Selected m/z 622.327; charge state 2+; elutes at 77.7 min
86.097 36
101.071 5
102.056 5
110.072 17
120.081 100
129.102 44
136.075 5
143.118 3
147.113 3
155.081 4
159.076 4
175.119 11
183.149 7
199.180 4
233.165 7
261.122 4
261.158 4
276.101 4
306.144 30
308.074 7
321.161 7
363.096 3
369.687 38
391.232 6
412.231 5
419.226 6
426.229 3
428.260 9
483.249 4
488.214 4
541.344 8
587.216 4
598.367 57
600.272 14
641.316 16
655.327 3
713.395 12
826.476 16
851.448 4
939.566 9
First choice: KFEEYPKFR
Match confidence: 0.50
Other contenders: something else (confidence 0.50)
Precursor neutral mass: 1242.639 Da
Peak identities: 102.056 [E immonium], 120.081 [F immonium], 136.075 [Y immonium], 175.119 [y1]

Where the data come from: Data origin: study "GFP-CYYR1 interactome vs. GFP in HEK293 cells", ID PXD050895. The sample derives from Homo sapiens. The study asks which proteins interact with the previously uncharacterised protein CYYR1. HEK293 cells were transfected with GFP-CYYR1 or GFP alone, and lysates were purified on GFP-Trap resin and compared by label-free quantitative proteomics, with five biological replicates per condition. Sample details: strain: HEK293; material: cell lysate; extract: GFP-Trap affinity pull-down. Protease for the digest: trypsin. Acquired on Q Exactive HF-X with HCD.